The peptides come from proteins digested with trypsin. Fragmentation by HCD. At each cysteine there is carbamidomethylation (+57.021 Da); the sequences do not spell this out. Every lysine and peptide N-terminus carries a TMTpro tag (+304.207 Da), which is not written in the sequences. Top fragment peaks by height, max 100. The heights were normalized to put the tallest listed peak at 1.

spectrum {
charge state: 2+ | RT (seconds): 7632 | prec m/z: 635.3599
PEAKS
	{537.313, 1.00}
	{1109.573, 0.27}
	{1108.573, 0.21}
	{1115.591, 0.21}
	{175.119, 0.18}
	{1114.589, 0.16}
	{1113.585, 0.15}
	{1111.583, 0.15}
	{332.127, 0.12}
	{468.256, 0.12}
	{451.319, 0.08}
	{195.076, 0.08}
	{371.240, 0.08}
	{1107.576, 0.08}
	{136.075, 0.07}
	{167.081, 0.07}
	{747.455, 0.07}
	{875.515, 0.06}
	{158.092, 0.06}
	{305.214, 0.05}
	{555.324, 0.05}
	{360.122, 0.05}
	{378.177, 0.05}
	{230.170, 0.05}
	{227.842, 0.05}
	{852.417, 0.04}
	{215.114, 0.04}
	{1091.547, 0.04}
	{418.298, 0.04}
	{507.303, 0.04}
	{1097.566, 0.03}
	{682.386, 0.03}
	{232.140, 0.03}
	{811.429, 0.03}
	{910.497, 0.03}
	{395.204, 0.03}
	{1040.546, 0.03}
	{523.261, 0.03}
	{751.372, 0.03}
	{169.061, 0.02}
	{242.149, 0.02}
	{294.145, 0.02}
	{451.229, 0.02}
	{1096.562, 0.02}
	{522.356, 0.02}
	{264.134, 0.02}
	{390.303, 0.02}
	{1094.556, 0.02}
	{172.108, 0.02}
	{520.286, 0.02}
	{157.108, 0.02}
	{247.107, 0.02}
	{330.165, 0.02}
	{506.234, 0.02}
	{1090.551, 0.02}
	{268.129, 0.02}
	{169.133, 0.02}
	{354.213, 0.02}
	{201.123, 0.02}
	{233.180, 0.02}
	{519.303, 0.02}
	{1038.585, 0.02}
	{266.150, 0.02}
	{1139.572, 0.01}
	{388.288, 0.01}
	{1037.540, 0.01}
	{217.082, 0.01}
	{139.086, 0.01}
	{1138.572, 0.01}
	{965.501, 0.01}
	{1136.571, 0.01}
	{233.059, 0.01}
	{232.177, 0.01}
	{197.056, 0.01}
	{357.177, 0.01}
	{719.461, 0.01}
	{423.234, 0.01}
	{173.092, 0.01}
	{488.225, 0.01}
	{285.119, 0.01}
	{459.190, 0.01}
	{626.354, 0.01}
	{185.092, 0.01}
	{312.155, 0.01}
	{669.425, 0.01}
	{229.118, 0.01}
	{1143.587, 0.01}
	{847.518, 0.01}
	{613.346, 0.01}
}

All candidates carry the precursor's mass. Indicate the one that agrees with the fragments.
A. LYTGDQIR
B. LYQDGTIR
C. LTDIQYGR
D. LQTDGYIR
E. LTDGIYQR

Final answer: C, LTDIQYGR.

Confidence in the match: firm
Peak labels: 136.075: Imm-Y; 157.108: y1-H2O; 158.092: y1-NH3; 175.119: y1; 215.114: y2-NH3; 232.140: y2; 305.214: tag ion; 378.177: y3-NH3; 390.303: a1; 395.204: y3; 418.298: b1; 506.234: y4-NH3; 523.261: y4; 626.354: precursor-H2O 2+; 719.461: a4; 747.455: b4; 751.372: y6; 847.518: a5; 852.417: y7; 875.515: b5; 1038.585: b6